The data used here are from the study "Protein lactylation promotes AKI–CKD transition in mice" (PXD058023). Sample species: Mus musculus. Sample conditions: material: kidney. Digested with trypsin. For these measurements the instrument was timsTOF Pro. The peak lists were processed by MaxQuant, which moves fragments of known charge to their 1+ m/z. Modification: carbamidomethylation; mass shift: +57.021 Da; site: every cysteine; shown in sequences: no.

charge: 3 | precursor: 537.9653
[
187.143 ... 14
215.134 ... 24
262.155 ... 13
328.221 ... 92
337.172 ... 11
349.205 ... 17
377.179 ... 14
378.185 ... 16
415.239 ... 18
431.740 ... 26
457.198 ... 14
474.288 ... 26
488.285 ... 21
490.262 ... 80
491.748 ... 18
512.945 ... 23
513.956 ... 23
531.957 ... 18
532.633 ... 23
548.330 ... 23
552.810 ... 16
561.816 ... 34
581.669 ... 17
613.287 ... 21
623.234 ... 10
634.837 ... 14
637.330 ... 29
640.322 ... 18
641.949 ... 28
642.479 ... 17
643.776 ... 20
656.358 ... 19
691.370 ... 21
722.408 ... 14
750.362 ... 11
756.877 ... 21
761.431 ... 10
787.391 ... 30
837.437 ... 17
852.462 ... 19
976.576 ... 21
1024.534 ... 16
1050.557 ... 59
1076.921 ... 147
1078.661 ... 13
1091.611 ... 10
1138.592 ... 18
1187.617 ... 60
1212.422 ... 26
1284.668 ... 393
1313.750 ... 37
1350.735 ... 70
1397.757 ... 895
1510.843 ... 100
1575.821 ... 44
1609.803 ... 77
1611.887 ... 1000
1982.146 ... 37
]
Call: TLLPHAQK[+86.0368]FIDSR
Probability: 90%
Other candidates: none
Intensity explained: 74%
Bonds covered: 10 of 12
Organism: Mus musculus
Order not shown by the fragments: A6-Q7, S12-R13
Fragment matches: a2 at 187.143, y2 at 262.155, b3 at 328.221, y3 at 377.179, b8²⁺ at 488.285, y4 at 490.262, parent-H2O³⁺ at 531.957, b9-H2O²⁺ at 552.810, b9²⁺ at 561.816, y5 at 637.330, b7 at 761.431, y8 at 1050.557, y9 at 1187.617, y10 at 1284.668, b11 at 1350.735, y11 at 1397.757, y12 at 1510.843, parent at 1611.887